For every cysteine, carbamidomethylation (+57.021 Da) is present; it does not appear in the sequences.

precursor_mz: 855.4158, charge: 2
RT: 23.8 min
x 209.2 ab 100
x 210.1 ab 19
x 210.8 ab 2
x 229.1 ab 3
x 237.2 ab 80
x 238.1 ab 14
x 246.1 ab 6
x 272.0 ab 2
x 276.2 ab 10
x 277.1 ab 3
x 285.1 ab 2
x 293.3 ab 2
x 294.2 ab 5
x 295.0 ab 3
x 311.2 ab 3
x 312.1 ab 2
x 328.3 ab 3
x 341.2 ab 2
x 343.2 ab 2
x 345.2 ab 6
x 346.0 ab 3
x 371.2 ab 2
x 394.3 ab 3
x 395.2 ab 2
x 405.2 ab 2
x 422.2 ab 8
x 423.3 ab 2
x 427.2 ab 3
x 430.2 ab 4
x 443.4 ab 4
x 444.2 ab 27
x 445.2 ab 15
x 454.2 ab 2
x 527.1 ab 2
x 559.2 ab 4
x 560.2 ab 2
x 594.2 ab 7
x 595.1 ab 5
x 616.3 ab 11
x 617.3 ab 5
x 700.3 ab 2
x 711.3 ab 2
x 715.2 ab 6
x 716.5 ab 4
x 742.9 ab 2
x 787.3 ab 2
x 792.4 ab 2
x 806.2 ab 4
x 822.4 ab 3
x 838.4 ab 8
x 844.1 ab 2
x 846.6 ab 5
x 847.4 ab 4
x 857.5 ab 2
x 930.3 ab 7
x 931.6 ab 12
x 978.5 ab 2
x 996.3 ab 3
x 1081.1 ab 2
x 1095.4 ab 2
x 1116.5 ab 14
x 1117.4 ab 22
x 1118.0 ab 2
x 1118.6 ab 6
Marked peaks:
246.1 y2 +AR
345.2 y3 +V
444.2 y4 +V
559.2 y5 +D
616.3 y6 +G
1116.5 y11
237.2 b2 +HV
294.2 b3 +G
422.2 b4 +Q
594.2 b6 +GD
229.1 y2-NH3
427.2 y4-NH3
276.2 b3-H2O
405.2 b4-NH3
209.2 a2
394.3 a4
423.3 b4 13C
617.3 y6 13C
Proposed peptide: HVGQGDGESQVGDVVAR
Match probability: 99%
Other contenders: nothing close
Modified residues: none
Error: +2.4 ppm
Intensity explained: 59%
Bonds covered: 9 of 16
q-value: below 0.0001
From protein: Stress response UPF0229 protein YhbH (yhbH, P45742)
Location: 80-96
Species: Bacillus subtilis
Measured neutral mass: 1708.817 Da

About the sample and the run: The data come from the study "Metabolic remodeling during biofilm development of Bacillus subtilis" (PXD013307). The specimen is from Bacillus subtilis subsp. subtilis NCIB 3610 = ATCC 6051 = DSM 10. Experimental condition: strain: NCIB 3610; material: pellicle biofilm cells; time: 32 h. Proteins were subjected to digestion with trypsin. Fragment ions were generated by HCD. The fragment scans are low resolution (about ±0.5 m/z).